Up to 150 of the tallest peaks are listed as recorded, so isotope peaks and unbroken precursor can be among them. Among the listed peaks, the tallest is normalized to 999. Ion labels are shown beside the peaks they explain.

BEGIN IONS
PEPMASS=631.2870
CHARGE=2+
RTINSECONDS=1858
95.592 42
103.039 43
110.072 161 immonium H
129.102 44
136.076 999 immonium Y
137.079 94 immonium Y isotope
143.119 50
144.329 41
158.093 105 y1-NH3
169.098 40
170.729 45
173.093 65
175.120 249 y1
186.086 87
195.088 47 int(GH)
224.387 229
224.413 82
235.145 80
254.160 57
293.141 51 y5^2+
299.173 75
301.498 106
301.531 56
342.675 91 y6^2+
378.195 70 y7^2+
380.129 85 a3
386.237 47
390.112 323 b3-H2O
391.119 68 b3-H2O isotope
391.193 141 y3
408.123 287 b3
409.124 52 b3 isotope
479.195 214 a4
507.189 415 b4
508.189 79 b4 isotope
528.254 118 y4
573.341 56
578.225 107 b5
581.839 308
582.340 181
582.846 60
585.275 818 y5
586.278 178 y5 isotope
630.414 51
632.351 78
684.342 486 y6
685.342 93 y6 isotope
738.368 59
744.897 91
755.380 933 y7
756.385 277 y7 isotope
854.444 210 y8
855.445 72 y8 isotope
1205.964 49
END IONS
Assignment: C(pyrocam)TYVAVGHSER (confidence 0.70)
Neutral mass: 1260.559 Da

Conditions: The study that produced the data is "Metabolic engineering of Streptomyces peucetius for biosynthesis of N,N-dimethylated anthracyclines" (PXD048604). The biological source of the sample is Streptomyces peucetius subsp. caesius. Enzyme used for proteolysis: trypsin. Instrument used: Q Exactive HF. Fragmentation used: HCD.